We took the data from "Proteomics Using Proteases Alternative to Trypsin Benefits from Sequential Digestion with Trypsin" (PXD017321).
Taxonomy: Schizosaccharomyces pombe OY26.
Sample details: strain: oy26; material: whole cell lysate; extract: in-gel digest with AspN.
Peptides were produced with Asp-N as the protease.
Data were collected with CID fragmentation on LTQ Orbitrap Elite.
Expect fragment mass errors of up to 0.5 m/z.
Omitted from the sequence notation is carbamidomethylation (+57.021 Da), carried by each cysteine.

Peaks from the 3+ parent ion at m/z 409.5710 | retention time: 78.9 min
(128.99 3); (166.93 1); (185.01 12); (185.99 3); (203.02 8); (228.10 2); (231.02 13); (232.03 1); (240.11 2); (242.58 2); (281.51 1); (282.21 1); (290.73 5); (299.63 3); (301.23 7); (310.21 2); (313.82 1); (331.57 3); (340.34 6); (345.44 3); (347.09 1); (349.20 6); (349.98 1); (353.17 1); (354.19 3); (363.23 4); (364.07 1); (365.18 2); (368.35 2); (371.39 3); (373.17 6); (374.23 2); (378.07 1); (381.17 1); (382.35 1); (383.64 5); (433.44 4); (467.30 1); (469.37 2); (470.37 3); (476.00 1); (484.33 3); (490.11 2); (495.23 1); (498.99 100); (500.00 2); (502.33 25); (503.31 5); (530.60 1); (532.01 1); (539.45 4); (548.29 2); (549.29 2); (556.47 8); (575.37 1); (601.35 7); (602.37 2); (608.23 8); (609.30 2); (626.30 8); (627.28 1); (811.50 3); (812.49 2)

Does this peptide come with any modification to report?
No modifications to list.

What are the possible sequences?
DDGKPLVEKIL
Estimated confidence: 0.99
Not ruled out: none

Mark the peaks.
- y9 2+, 498.99
- y4, 502.33
- b2, 231.02
- b6, 626.30
- b6-H2O, 608.23
- y10 2+, 556.47
- a2, 203.02
- y5, 601.35
- y5 2+, 301.23
- y3, 373.17
- y4 13C, 503.31
- b7 2+, 363.23
- y7, 811.50
- y4-H2O, 484.33
- y8 2+, 470.37
- b10 2+, 548.29
- y5 13C, 602.37
- y7 13C, 812.49
- b6 13C, 627.28

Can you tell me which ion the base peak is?
The signal at m/z 498.99 is annotated y9 2+: the last 9 residues (GKPLVEKIL), charge 2+.

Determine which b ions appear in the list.
b2, b6, b7 and b10.

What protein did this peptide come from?
6-phosphogluconate dehydrogenase, decarboxylating (SPBC660.16, P78812), residues 248 to 258.

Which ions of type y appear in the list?
y3, y4, y5, y7, y8, y9 and y10.